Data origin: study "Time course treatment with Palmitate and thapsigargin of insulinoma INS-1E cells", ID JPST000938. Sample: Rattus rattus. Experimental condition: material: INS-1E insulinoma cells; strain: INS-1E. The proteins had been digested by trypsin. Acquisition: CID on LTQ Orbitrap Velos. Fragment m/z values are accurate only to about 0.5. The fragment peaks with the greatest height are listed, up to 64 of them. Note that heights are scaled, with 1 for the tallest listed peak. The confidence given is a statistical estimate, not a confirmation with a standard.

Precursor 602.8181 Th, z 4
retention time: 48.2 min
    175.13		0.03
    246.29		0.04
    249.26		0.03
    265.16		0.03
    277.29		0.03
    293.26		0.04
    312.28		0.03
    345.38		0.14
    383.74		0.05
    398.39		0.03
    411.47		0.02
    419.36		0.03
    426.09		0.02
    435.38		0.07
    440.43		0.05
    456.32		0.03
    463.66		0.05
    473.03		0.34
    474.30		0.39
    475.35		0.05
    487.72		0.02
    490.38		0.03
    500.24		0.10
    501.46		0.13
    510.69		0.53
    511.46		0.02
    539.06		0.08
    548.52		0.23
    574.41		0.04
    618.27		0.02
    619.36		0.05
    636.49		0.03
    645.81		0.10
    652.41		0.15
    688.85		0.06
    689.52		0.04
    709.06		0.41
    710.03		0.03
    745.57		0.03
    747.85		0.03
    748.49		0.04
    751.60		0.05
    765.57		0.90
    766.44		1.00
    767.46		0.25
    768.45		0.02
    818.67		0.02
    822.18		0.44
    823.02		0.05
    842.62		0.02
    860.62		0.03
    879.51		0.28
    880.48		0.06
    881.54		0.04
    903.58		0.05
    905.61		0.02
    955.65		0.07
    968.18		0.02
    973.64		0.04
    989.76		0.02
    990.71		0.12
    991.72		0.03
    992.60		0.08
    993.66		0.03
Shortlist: {"[+304.2054]-NAEFDRHELLIYEEVAR": "99%"}
Mods: an iTRAQ 8-plex tag on the N-terminus | Molecular formula: C100[13C]7H166N29[15N]O33 | Calculated mass: 2407.2439 Da | Explained intensity: 67% | Backbone bonds with an ion: 11 of 16 | From protein: MAGUK p55 subfamily member 2 (Mpp2, D3ZAA9) | Location: 328-344 | Order taken from the database: F4-E8, I11-Y12
Peak assignments:
175.13  y1+
246.29  y2+
345.38  y3+
474.30  y4+
879.51  y7+
992.60  y8+
419.36  b1+
490.38  b2+
619.36  b3+
652.41  b8++
709.06  b9++
473.03  b9+++
765.57  b10++
903.58  b12++
968.18  b13++
645.81  b13+++
456.32  y4-H2O+
548.52  y13+++ or b11+++
766.44  y6+ or b4+
822.18  y13++ or b11++
475.35  y4+ iso1
880.48  y7+ iso1
993.66  y8+ iso1